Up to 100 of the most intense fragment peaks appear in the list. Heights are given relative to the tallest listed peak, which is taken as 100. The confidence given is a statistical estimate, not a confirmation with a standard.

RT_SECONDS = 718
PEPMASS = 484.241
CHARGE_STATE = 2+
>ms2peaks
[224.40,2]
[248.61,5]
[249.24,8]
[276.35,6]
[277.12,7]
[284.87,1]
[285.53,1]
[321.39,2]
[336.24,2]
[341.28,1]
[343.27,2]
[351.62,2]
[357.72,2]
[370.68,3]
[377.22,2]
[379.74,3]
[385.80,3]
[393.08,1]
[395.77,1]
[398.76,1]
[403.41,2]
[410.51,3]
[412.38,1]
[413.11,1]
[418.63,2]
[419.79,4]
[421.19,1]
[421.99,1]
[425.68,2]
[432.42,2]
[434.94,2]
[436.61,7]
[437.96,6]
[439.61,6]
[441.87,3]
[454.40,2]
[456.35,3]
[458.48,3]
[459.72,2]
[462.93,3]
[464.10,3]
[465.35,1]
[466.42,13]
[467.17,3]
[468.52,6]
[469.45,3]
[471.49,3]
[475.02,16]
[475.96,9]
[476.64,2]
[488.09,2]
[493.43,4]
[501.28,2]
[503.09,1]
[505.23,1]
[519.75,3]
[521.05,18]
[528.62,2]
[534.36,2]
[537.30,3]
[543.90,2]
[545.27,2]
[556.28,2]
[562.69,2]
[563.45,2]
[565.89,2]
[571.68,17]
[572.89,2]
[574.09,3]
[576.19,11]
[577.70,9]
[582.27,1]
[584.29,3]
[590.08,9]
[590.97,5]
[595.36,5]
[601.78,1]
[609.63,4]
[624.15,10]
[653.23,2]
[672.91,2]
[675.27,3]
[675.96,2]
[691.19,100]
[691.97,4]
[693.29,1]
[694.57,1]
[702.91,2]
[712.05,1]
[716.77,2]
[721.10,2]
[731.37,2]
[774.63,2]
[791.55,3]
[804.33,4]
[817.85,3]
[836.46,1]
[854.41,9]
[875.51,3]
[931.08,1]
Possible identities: {"IYDAKEASA": "very strong"}
Chemical formula: C42H66N10O16
Theoretical neutral mass: 966.4658 Da
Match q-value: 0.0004
Measured neutral mass: 966.467 Da
Fragment ions: 249.24 is a2, 277.12 is b2, 475.02 is parent-H2O++, 576.19 is y6, 691.19 is y7, 854.41 is y8

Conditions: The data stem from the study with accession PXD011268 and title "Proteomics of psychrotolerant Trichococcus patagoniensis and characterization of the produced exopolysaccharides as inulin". In terms of species, the sample is from Trichococcus patagoniensis. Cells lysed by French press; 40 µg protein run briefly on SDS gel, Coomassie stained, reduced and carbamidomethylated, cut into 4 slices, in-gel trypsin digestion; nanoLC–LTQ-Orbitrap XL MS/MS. The sample: strain: DSM 18806T; material: cells; treatment: growth at 30 °C; extract: French press lysate, in-gel tryptic digest; fraction: gel slice c. The protease here was trypsin. Which fragmentation method? CID. Fragment tolerance: 0.5 m/z.